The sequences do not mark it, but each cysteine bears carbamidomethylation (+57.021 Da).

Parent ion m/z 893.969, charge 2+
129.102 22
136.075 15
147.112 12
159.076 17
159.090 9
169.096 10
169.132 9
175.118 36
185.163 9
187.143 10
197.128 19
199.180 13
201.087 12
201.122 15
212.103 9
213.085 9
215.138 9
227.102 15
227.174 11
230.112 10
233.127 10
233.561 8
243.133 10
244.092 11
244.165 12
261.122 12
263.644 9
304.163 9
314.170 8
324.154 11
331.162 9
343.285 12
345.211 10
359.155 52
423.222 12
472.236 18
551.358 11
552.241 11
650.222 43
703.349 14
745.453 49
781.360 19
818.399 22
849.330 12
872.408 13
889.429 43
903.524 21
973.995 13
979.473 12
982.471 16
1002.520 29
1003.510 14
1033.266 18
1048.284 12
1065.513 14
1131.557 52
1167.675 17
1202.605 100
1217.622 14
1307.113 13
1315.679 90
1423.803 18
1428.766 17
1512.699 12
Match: SAAEIIAELAKQEEER
Confidence in the match: highly likely
Lower-ranked matches: none
PTMs: none; Calculated mass: 1785.9109 Da; Share of listed intensity explained: 49%; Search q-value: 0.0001
Ion assignments: y10 1202.605, y11 1315.679, y9 1131.557, b4 359.155, y7 889.429, y1 175.118, y8 1002.520, y6 818.399, b5 472.236, y12 1428.766, b2 159.076, y7-NH3 872.408, int. II-CO 199.180, int. AE 201.087, int. II 227.174, int. EI 243.133, b3 230.112, a4 331.162, b3-H2O 212.103, int. EI-CO 215.138, y2 304.163, int. AEI 314.170

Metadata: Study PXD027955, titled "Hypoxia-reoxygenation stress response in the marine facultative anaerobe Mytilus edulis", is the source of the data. In terms of species, the sample is from Mytilus edulis. Sample details: material: digestive gland mitochondria; extract: phosphoprotein enrichment; treatment: hypoxia-reoxygenation (10 min anoxia, 15 min reoxygenation). Proteins were cut into peptides with trypsin. Tandem mass spectra were obtained on Q Exactive.